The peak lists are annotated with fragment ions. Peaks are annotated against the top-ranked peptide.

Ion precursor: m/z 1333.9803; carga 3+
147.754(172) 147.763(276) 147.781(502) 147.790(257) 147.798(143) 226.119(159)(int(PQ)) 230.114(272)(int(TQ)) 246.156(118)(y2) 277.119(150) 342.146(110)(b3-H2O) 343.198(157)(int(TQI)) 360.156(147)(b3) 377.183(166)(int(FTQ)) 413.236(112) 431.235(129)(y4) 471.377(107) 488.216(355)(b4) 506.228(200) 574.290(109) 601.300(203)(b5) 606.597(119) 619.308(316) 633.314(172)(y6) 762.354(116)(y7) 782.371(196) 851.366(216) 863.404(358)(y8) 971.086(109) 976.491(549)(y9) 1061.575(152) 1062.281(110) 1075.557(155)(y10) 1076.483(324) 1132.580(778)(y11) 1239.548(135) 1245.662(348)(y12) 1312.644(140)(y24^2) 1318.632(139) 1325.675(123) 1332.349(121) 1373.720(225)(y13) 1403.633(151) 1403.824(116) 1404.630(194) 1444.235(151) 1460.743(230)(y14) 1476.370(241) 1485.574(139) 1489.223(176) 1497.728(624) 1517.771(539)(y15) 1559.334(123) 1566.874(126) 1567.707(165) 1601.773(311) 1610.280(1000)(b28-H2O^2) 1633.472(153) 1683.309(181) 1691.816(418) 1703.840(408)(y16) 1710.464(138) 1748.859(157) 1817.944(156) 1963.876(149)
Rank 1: [-18.0106]-EFTQIYPQPSW[+15.9949]VEHDPTEIWGSQLGVITEAMANAR selected as M+1 (prob. 95%)
PTMs: cyclisation to pyroglutamate on the N-terminus and oxidation on W11
Calculated monoisotopic mass: 3997.8945 Da
Residues whose order the peaks leave open: E1-T3, Y6-W11, V12-I19, A30-M31, A32-N33, A34-R35

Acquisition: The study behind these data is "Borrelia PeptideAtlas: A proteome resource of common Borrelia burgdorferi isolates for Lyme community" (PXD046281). The specimen is from Borreliella burgdorferi. Sample conditions: run type: fraction series; strain: B31-5A4; extract: total proteome, high pH reversed-phase fractionation; fraction: fraction 8.